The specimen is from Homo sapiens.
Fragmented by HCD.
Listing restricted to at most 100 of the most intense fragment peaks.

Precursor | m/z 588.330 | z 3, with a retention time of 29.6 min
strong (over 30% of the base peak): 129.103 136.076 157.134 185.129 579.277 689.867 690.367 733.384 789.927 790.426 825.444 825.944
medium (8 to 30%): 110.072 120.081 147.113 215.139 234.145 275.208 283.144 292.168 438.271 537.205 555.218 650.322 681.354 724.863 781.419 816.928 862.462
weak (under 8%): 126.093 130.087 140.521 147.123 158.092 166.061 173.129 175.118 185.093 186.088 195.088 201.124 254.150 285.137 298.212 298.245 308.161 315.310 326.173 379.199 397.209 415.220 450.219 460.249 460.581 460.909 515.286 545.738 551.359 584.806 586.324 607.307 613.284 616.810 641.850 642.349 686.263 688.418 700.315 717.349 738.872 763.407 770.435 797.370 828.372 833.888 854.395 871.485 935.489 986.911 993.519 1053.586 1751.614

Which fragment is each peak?
110.072 Imm-H | 129.103 y1-H2O | 130.087 y1-NH3 | 136.076 Imm-Y | 147.113 y1 | 157.134 a2 | 173.129 int(LS-CO) | 185.093 int(SP) | 185.129 b2 | 201.124 int(LS) | 275.208 y2 | 292.168 int(YK) | 298.212 b3 | 415.220 b8-H2O^2+ | 438.271 y3 | 551.359 y4 | 681.354 y11-NH3^2+ | 688.418 y5 | 689.867 y11^2+ | 690.367 y11^2+ isotope | 724.863 y12-NH3^2+ | 733.384 y12^2+ | 781.419 y13-NH3^2+ | 789.927 y13^2+ | 790.426 y13^2+ isotope | 816.928 y14-NH3^2+ | 825.444 y14^2+ | 825.944 y14^2+ isotope | 1053.586 y8

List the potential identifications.
- IALSPNNHEVHIYKK [very strong]